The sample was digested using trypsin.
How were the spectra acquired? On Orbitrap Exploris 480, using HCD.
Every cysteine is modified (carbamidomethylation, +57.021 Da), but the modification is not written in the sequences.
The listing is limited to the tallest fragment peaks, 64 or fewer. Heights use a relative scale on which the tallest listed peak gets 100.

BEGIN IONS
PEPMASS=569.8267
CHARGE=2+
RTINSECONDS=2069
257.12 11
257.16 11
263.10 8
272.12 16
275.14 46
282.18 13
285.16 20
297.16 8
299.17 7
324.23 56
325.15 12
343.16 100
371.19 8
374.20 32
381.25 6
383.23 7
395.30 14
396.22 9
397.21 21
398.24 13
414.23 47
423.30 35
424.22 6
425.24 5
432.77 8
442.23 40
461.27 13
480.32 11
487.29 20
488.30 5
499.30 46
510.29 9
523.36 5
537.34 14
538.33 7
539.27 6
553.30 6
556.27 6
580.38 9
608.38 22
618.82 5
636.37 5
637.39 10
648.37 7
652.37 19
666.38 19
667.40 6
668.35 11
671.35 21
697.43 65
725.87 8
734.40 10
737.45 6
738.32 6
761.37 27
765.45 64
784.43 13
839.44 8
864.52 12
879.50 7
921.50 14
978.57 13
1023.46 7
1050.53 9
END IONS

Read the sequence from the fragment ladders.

The precursor, m/z 569.8267 with charge state 2+, has neutral mass 1137.639 Da.

From a start of water plus a proton (19.018), the y ions read from the C-terminal end:
y? 275.14: +256.12 = perhaps Q + Q
y? 374.20: +99.06 = V
y? 487.29: +113.09 = L/I
y? 697.43: +210.14 = tentatively L/I + P, order unknown
What remains between the final y ion and the whole peptide (MH+)? 441.22 = a stretch of undetermined residues

b series, N-terminal end first, starting from the mass of a proton (1.007):
b? 343.16: +342.15 = a stretch of undetermined residues
b? 442.23: +99.07 = V
b? 539.27: +97.04 = P
b? 652.37: +113.10 = L/I
b? 765.45: +113.08 = L/I
b? 864.52: +99.07 = V
b? 978.57: +114.05 = perhaps N, or G + G
Remainder from the last b ion to MH+ minus water: 142.07 = perhaps A + A

The steps fix [342.15]VPLLV[114.05][142.07], where a mass stands for residues that they leave open. Mass does not tell L from I, so L stands for either.

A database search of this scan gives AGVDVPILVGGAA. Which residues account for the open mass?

342.15: AGVD, 342.154 by calculation
114.05: GG, 114.043 by calculation
142.07: AA, 142.074 by calculation
Its calculated mass is 1137.639 Da, and the precursor gives 1137.639.

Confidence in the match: 0.99
Fragment assignments: 275.14 -> y4; 374.20 -> y5; 487.29 -> y6; 697.43 -> y8; 343.16 -> b4; 442.23 -> b5; 539.27 -> b6; 652.37 -> b7; 765.45 -> b8; 864.52 -> b9; 978.57 -> b11; 257.12 -> y4-H2O; 325.15 -> b4-H2O; 424.22 -> b5-H2O; 414.23 -> a5; 737.45 -> a8; 272.12 -> int(GVD); 285.16 -> int(VGGA); 324.23 -> int(PIL); 371.19 -> int(GVDV); 423.30 -> int(VPIL); 425.24 -> int(DVPI); 480.32 -> int(PILVG); 537.34 -> int(PILVGG)